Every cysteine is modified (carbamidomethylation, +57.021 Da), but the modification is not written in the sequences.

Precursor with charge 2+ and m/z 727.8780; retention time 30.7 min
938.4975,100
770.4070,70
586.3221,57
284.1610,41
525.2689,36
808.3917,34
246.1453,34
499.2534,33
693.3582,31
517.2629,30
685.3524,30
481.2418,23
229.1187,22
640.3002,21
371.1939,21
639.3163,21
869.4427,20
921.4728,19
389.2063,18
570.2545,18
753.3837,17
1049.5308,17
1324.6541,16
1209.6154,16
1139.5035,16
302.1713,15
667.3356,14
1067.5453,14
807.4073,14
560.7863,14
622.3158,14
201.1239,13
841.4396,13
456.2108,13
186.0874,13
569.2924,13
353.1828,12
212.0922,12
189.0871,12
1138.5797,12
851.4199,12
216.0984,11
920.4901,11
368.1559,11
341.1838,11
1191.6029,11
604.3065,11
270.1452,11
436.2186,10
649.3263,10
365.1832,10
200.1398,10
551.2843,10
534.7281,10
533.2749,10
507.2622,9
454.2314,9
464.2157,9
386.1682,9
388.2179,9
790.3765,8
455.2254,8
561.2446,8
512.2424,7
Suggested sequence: TSLSQPAPSPTAANL
Match confidence: 99%
PTMs: none
Molecular formula: C62H103N17O23
Share of listed intensity explained: 68%
Bond coverage: 10 of 14
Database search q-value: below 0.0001
Precursor neutral mass: 1453.741 Da
Residues whose order the peaks leave open: T1-S2, P8-S9, P10-T11, N14-L15
Labelled peaks: 246.1453 is y2, 388.2179 is y4, 586.3221 is y6, 770.4070 is y8, 841.4396 is y9, 938.4975 is y10, 189.0871 is b2, 302.1713 is b3, 389.2063 is b4, 517.2629 is b5, 685.3524 is b7, 869.4427 is b9, 1067.5453 is b11, 1138.5797 is b12, 1209.6154 is b13, 229.1187 is y2-NH3, 569.2924 is y6-NH3, 753.3837 is y8-NH3, 920.4901 is y10-H2O, 921.4728 is y10-NH3, 284.1610 is b3-H2O, 371.1939 is b4-H2O, 499.2534 is b5-H2O, 667.3356 is b7-H2O, 851.4199 is b9-H2O, 1049.5308 is b11-H2O, 1191.6029 is b13-H2O, 186.0874 is int AN, 201.1239 is int SL, 216.0984 is int SQ, 270.1452 is int PTA, 341.1838 is int PTAA, 353.1828 is int PAPS, 454.2314 is int PSPTA, 455.2254 is int PTAAN, 525.2689 is int PSPTAA, 551.2843 is int PAPSPT

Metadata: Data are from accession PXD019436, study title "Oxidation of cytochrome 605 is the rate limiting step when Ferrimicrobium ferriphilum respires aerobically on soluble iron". The sample under study is from Ferrimicrobium acidiphilum DSM 19497. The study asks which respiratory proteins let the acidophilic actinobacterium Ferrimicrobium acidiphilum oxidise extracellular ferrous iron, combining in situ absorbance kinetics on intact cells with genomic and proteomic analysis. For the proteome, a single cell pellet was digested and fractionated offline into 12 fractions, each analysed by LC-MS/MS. Conditions of this sample: strain: DSM 19497; material: cells. The proteins had been digested by trypsin. Data were collected with HCD fragmentation on Orbitrap Fusion.